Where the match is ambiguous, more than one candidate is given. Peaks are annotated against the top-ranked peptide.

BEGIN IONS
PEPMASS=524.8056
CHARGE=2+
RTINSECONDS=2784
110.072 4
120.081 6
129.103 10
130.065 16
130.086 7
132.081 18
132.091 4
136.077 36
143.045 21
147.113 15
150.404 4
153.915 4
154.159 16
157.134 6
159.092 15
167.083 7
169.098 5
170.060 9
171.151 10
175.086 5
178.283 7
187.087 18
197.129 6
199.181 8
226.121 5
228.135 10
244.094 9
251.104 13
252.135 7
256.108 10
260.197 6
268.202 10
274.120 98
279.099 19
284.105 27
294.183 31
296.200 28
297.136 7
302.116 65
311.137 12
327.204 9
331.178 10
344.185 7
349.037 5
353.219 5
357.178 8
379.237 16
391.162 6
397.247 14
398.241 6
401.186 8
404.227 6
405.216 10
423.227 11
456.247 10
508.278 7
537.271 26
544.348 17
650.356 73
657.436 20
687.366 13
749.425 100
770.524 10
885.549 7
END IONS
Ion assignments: y1 +K 147.11 | y2 +L 260.20 | y5 +GNI 544.35 | y6 +I 657.44 | y7 +I 770.52 | y8 +D 885.55 | b2 +YD 279.10 | y1-H2O 129.10 | y1-NH3 130.09 | a2 251.10 | imm. Y 136.08
ID: YDIIGNILK - 90%
PTMs: none | Monoisotopic mass: 1047.5964 Da | Protein's organism: Mus musculus
Apparently also in the isolation window: DWVLNEFK [z=2] - y2 294.18 | b2 302.12 | b3 401.19 | y3 423.23 | y4 537.27 | y5 650.36 | y6 749.43

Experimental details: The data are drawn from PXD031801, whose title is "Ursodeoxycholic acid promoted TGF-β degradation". The sample was sourced from Mus musculus. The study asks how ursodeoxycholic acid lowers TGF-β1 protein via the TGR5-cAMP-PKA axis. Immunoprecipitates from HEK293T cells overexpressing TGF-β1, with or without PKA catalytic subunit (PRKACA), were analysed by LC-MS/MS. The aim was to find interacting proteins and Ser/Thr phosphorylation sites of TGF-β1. Digest: trypsin. How were the spectra acquired? On Orbitrap Fusion Lumos, using HCD.